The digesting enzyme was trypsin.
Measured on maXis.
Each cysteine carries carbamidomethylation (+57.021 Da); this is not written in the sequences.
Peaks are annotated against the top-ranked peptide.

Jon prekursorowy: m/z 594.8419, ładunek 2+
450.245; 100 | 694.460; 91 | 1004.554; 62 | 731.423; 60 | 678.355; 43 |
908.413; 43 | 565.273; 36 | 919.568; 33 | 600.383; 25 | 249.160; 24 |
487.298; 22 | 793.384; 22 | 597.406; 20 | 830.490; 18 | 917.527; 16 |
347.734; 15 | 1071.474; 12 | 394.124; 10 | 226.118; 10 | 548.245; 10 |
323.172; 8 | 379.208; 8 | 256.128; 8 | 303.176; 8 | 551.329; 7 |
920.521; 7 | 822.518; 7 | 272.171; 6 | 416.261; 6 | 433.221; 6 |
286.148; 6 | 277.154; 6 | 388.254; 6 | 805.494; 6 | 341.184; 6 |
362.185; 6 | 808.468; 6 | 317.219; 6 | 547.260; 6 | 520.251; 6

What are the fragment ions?
303.176  y2
416.261  y3
487.298  y4
600.383  y5
731.423  y6
830.490  y7
917.527  y8
1004.554  y9
286.148  y2-NH3
341.184  b4-H2O

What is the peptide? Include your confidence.
ALSSVMLAIQR
Confidence: very strong
Could also be: none close

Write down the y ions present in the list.
y2, y3, y4, y5, y6, y7, y8 and y9.

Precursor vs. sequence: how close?
Calculated m/z 594.8421 implies an error of -0.3 ppm.

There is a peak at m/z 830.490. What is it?
Identity of m/z 830.490: y7 - the last 7 residues (VMLAIQR), charge 1+.

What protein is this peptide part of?
Outer envelope protein 64, mitochondrial (OM64, F4KCL7), residues 315 to 325 (not unique: other genes encoding it, 1).